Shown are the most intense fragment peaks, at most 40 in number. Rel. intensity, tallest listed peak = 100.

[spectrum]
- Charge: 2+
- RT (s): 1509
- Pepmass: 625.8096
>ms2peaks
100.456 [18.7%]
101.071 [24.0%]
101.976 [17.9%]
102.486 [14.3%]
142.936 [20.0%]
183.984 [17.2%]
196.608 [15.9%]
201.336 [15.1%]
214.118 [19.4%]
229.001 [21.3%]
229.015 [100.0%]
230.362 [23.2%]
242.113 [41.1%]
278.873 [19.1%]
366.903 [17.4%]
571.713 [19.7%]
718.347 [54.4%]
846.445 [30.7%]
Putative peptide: (ac)-AQYKGAASEAGR (prob. 90%)
Theoretical neutral mass: 1249.6051 Da
Error: -0.4 ppm
Intensity explained: 35%
Bond coverage: 3 of 11
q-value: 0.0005
Peak identities: imm(Q) (101.071), a2 (214.118), b2 (242.113), y8 (718.347), y9 (846.445)

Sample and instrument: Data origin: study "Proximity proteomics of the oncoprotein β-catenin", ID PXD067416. Sample: Homo sapiens. Experimental condition: strain: HEK293T; material: cells, streptavidin pull-down of biotinylated proteins; treatment: biotin; dose: 500 µM biotin; time: 0.5 h biotin labelling; medium: DMEM with 10% fetal bovine serum. Proteins were proteolysed with trypsin. Setup: LTQ Orbitrap Velos, HCD.